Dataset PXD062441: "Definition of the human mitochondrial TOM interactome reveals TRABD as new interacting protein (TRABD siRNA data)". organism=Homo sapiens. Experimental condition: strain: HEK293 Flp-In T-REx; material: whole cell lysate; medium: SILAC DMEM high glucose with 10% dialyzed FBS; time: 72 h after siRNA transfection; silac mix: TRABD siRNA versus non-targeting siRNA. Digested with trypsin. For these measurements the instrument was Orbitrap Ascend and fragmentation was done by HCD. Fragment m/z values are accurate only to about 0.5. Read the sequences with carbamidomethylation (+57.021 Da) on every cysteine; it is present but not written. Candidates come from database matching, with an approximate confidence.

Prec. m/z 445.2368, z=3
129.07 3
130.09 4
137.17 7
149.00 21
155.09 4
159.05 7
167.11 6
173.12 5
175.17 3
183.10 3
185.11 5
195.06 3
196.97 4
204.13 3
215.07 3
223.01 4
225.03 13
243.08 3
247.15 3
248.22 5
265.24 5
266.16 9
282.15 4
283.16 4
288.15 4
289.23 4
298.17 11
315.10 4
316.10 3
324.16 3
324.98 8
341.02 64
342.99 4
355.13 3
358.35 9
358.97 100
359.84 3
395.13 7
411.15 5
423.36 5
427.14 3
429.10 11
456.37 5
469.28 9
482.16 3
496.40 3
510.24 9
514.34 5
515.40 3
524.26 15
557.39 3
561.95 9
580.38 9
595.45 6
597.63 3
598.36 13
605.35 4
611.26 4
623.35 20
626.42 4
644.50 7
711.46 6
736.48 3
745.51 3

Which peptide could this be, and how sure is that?
ISHGEVLEWQK(+8)
How sure: 0.99
Runners-up: none found

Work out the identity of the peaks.
155.09 is y1, 469.28 is y3, 598.36 is y4, 711.46 is y5, 395.13 is b4, 524.26 is b5, 623.35 is b6, 736.48 is b7, 137.17 is y1-H2O, 265.24 is y2-H2O, 266.16 is y2-NH3, 580.38 is y4-H2O, 183.10 is b2-H2O, 173.12 is a2, 159.05 is imm(W)

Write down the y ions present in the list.
y1, y3, y4 and y5.

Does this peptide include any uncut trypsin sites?
No missed sites.

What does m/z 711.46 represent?
It is y5 at m/z 711.46: the last 5 residues (LEWQK), charge 1+.